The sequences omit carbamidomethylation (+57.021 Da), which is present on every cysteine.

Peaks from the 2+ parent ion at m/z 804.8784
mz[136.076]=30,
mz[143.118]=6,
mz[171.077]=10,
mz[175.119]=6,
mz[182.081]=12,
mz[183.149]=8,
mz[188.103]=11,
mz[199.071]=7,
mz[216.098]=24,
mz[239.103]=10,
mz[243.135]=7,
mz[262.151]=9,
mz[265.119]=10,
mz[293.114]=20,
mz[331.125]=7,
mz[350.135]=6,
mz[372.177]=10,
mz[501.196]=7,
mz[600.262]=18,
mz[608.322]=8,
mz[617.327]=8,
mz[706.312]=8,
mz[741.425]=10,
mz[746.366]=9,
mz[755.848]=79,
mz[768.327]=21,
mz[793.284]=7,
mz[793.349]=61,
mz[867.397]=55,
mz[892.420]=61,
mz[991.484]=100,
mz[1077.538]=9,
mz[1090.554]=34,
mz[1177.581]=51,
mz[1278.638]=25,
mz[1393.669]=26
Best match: NTDTSVVVSWEESR
Conf.: almost certain, 99%
PTMs: none
Molecular formula: C67H105N19O27
Precursor mass error: -0.3 ppm
Matched intensity: 58%
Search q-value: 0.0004
Organism: Mus musculus
Precursor neutral mass: 1607.742 Da
Residues whose order the peaks leave open: N1-T2, W10-E12
Annotated peaks: y1 = 175.119 | a2 = 188.103 | b2-NH3 = 199.071 | b2 = 216.098 | y2 = 262.151 | b3 = 331.125 | b5-H2O = 501.196 | b6-H2O = 600.262 | y5 = 706.312 | y6 = 793.349 | y7 = 892.420 | y8 = 991.484 | y9 = 1090.554 | y10 = 1177.581 | y11 = 1278.638 | y12 = 1393.669

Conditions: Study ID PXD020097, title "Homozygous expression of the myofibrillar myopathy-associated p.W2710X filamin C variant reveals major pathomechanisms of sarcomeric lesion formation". Sample origin: Mus musculus. The study examines homozygous knock-in mice carrying the myofibrillar myopathy-associated filamin C p.W2711X truncation to uncover mechanisms of sarcomeric lesion formation. Type I and type II fibers were laser-microdissected from soleus muscle of homozygous and wild-type mice and compared by label-free spectral-counting proteomics. Sample details: material: soleus muscle fiber sarcoplasm, laser-microdissected; extract: tryptic digest. enzyme=trypsin. For these measurements the instrument was Q Exactive.